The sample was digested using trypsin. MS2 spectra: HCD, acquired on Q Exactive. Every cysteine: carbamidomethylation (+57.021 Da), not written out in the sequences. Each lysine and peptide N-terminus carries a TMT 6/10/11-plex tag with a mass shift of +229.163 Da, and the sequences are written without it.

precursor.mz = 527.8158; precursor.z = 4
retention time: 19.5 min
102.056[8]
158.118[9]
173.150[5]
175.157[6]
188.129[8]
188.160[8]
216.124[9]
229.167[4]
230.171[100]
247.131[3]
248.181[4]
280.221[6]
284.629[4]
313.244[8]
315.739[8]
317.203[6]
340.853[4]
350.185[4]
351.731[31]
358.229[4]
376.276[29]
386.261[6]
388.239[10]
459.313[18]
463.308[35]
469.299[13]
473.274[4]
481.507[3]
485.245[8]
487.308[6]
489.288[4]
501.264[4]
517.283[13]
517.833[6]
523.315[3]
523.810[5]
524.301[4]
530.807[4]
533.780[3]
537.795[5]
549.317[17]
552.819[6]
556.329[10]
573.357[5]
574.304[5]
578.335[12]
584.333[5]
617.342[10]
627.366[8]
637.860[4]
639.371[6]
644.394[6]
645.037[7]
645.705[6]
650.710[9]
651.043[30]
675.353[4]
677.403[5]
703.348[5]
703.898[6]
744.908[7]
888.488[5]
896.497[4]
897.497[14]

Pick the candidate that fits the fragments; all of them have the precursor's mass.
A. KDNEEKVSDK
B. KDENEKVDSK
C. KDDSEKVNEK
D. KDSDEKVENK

KDENEKVDSK (B).

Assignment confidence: 0.99
Matched peaks: 230.171 intact tag, 463.308 y2, 351.731 b2++, 376.276 y1, 549.317 b8+++, 578.335 y3, 102.056 immonium E, 517.833 y5++, 639.371 y7++, 703.898 y8++, 537.795 b5++, 677.403 y4, 473.274 b4++, 523.315 prec-H2O++++